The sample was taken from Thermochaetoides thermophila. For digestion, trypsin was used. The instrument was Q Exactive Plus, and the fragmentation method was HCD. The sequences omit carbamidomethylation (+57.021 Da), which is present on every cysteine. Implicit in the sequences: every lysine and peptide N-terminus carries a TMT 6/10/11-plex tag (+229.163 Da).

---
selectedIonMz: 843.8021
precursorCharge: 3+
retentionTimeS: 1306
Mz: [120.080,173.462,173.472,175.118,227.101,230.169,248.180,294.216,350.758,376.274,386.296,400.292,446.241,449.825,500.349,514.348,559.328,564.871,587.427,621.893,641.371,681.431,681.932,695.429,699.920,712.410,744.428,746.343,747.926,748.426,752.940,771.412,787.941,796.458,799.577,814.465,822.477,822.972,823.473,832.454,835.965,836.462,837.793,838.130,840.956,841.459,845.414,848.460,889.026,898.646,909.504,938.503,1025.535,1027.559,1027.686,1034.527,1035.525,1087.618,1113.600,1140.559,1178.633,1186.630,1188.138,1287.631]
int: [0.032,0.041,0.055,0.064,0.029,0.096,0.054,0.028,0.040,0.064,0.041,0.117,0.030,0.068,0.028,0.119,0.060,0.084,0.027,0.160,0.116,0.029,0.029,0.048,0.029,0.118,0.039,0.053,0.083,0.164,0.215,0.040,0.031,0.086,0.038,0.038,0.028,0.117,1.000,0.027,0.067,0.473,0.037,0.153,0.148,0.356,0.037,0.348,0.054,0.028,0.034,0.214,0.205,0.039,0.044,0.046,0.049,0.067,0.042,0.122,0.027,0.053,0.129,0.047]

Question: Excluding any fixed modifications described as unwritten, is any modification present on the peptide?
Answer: No, none to report.

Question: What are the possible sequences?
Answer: KLVVETNFDSPEAPQQIR
Certainty: near certain, 99%
Could also be: none found

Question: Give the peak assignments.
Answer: b11-NH3++ = 836.462 | y7 = 841.459 | b9++ = 752.940 | y8 = 938.503 | y9 = 1025.535 | b7++ = 621.893 | parent-NH3+++ = 838.130 | y10 = 1140.559 | b5++ = 514.348 | y6 = 712.410 | b3++ = 400.292 | y5 = 641.371 | tag ion = 230.169 | b10++ = 796.458 | b6++ = 564.871 | b4++ = 449.825 | y1 = 175.118 | b8++ = 695.429 | y11 = 1287.631 | b5 = 1027.686 | b2++ = 350.758 | b9-NH3++ = 744.428 | b3 = 799.577 | b12++ = 909.504 | imm F = 120.080 | b10-NH3++ = 787.941 | internal PE = 227.101 | b1++ = 294.216 | b4 = 898.646 | b1 = 587.427

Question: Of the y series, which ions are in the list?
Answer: y1, y5, y6, y7, y8, y9, y10 and y11.

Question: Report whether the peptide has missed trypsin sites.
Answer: 1 altogether: after K1.